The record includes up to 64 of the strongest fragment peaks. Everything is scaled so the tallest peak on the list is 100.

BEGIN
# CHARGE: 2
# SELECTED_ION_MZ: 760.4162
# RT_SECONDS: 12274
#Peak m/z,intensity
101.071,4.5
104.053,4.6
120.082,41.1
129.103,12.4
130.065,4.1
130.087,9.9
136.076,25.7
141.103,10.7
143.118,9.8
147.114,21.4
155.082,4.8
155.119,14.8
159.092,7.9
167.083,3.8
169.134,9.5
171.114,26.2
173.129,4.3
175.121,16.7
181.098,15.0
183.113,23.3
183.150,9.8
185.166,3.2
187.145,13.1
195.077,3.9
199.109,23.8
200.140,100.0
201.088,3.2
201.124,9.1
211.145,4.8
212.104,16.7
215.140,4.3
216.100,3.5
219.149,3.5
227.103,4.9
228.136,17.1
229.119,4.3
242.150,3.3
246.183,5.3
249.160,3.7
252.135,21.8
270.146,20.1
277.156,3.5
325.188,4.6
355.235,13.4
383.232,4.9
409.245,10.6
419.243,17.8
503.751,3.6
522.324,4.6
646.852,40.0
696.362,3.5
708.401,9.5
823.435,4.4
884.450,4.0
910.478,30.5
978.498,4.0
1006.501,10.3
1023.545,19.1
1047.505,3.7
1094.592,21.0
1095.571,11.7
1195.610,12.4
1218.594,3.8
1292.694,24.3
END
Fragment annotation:
ion	m/z
y1+	147.114
y2+	246.183
y3+	409.245
y4+	522.324
y5+	708.401
y6+	823.435
y7+	910.478
y8+	1023.545
y9+	1094.592
y11+	1292.694
y11++	646.852
b2+	228.136
b3+	325.188
y1-H2O+	129.103
y1-NH3+	130.087
a2+	200.140
PT-CO internal	171.114
IS-CO internal	173.129
PT-H2O internal	181.098
IS-H2O internal	183.113
LP-CO internal	183.150
PT internal	199.109
IS internal	201.124
LP internal	211.145
LY-CO internal	249.160
PTA-H2O internal	252.135
PTA internal	270.146
LY internal	277.156
LPTA internal	383.232
immonium Y	136.076
immonium W	159.092
Candidate sequences:
  NLPTAISDWLYVK 99%
Mods: none
Elemental formula: C72H110N16O20
Calculated monoisotopic mass: 1518.8082 Da
Bond coverage: 11 of 12
Protein match: Flavin-containing monooxygenase 3 (FMO3, P31513)
Residues: 246-258
Precursor neutral mass: 1518.818 Da
Order not fixed by the main ion series: N1-L2

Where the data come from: Taxonomy: Homo sapiens. Experimental condition: method: Q Exactive, LC-MS/MS. Peptide fragmentation: HCD.